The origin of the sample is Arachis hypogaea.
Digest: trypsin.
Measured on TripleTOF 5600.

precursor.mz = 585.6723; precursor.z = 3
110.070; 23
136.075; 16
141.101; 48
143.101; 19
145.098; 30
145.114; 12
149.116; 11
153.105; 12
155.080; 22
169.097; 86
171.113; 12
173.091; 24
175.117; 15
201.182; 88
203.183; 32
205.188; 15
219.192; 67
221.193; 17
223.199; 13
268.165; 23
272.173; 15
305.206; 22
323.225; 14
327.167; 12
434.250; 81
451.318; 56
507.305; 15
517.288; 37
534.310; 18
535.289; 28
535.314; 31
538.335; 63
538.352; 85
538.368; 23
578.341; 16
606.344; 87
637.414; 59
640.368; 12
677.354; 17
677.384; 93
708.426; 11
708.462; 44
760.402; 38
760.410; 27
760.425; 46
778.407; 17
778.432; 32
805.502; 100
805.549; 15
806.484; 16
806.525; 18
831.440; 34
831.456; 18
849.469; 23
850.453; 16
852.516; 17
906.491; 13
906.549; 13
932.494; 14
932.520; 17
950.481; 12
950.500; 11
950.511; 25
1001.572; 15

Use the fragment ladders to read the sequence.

A precursor at m/z 585.6723 with charge 3+ means a neutral mass of 1753.995 Da.

From a start of water plus a proton (19.018), the y ions read from the C-terminal end:
y1 451.318: +432.300 = K(+304.21)
y2 538.352: +87.034 = S
y3 637.414: +99.062 = V
y4 708.462: +71.048 = A
y5 805.502: +97.040 = P
y6 906.549: +101.047 = T
The gap from the last y ion to the whole peptide (MH+) is 848.45, which corresponds to an unread stretch

b series read N-terminus first; origin at a proton (1.007):
b1 434.250: +433.243 = E with the terminal +304.21
b3 606.344: +172.094 = possibly A + T (order not shown)
b4 677.384: +71.040 = A
b5 778.432: +101.048 = T
b6 849.469: +71.037 = A
b7 950.511: +101.042 = T

Reading, N- to C-terminus: (+304.21)-E[172.094 Da]ATATPAVSK(+304.21) (unresolved stretches are given as masses).

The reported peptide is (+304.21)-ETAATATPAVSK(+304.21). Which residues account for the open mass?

- TA: calculated 172.085, observed 172.094
Calculated mass 1754.004 Da; observed 1753.995 Da.

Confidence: very high
Assigned peaks: 145.098 (TA-28 internal) | 155.080 (TA-18 internal) | 169.097 (PA internal) | 171.113 (AV internal) | 173.091 (TA internal) | 268.165 (PAV internal) | 434.250 (b1) | 451.318 (y1) | 507.305 (a2) | 517.288 (b2-18) | 538.352 (y2) | 578.341 (a3) | 606.344 (b3) | 637.414 (y3) | 677.384 (b4) | 708.462 (y4) | 760.410 (b5-18) | 778.432 (b5) | 805.502 (y5) | 831.456 (b6-18) | 849.469 (b6) | 906.549 (y6) | 932.494 (b7-18) | 950.511 (b7)